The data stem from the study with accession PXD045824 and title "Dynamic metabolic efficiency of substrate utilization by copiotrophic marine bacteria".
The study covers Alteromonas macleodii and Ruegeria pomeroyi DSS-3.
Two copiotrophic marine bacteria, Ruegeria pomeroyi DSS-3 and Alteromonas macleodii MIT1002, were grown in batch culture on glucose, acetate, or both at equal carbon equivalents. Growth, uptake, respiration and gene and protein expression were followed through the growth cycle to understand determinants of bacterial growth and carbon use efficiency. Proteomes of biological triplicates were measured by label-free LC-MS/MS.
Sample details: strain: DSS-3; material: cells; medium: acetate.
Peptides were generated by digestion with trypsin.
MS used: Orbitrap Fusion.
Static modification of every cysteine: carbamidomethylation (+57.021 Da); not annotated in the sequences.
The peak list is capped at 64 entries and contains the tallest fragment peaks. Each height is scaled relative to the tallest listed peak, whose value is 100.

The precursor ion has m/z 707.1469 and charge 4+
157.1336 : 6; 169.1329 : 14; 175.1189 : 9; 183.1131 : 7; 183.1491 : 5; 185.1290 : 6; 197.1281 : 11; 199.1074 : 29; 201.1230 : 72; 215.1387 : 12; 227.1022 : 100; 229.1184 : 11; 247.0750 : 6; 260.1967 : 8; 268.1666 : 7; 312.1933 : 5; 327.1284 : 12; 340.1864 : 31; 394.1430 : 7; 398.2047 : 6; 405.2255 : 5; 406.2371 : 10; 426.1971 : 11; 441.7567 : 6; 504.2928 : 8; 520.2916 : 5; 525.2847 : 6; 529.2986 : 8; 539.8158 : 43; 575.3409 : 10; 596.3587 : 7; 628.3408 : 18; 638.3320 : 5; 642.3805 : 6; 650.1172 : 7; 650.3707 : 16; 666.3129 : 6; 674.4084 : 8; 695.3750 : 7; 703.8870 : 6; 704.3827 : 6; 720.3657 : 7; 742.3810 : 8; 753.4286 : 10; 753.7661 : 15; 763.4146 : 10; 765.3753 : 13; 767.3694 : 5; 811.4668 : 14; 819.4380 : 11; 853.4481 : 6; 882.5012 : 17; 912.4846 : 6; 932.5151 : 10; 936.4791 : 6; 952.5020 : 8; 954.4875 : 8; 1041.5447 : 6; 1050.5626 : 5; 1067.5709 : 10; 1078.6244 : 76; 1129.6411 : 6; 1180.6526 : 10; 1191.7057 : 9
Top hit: DLPEIPDNVKEGLTIIPVAHVSEVLK
Match probability: 0.90
PTMs: none
Monoisotopic mass: 2824.5586 Da
Source protein: Lon protease (lon, Q5LQ83)
Organism: Ruegeria pomeroyi
Measured neutral mass: 2824.558 Da
Residues whose order the peaks leave open: D1-L2, P3-I5, P6-I15, P17-V18, S22-V24, L25-K26
Identified fragments:
157.1336 : 6 (unknown); 169.1329 : 14 (unknown); 175.1189 : 9 (unknown); 183.1131 : 7 (unknown); 183.1491 : 5 (unknown); 185.1290 : 6 (unknown); 197.1281 : 11 (unknown); 199.1074 : 29 (unknown); 201.1230 : 72 (a(2)); 215.1387 : 12 (unknown); 227.1022 : 100 (unknown); 229.1184 : 11 (b(2)); 247.0750 : 6 (unknown); 260.1967 : 8 (y(2)); 268.1666 : 7 (int(PVA)); 312.1933 : 5 (unknown); 327.1284 : 12 (int(PDN)); 340.1864 : 31 (int(LPE)); 394.1430 : 7 (unknown); 398.2047 : 6 (unknown); 405.2255 : 5 (int(PVAH)); 406.2371 : 10 (y(7)++); 426.1971 : 11 (int(PDNV)); 441.7567 : 6 (y(8)++); 504.2928 : 8 (int(PVAHV)); 520.2916 : 5 (unknown); 525.2847 : 6 (unknown); 529.2986 : 8 (unknown); 539.8158 : 43 (y(10)++); 575.3409 : 10 (y(5)); 596.3587 : 7 (y(11)++); 628.3408 : 18 (unknown); 638.3320 : 5 (unknown); 642.3805 : 6 (unknown); 650.1172 : 7 (y(24)++++); 650.3707 : 16 (y(24)++++ M+1); 666.3129 : 6 (int(PEIPDN)); 674.4084 : 8 (y(6)); 695.3750 : 7 (unknown); 703.8870 : 6 (unknown); 704.3827 : 6 (unknown); 720.3657 : 7 (unknown); 742.3810 : 8 (unknown); 753.4286 : 10 (y(21)+++); 753.7661 : 15 (y(21)+++ M+1); 763.4146 : 10 (unknown); 765.3753 : 13 (unknown); 767.3694 : 5 (unknown); 811.4668 : 14 (y(7)); 819.4380 : 11 (unknown); 853.4481 : 6 (unknown); 882.5012 : 17 (y(8)); 912.4846 : 6 (unknown); 932.5151 : 10 (unknown); 936.4791 : 6 (unknown); 952.5020 : 8 (unknown); 954.4875 : 8 (unknown); 1041.5447 : 6 (unknown); 1050.5626 : 5 (unknown); 1067.5709 : 10 (b(20)-H2O++); 1078.6244 : 76 (y(10)); 1129.6411 : 6 (y(21)++); 1180.6526 : 10 (unknown); 1191.7057 : 9 (y(11))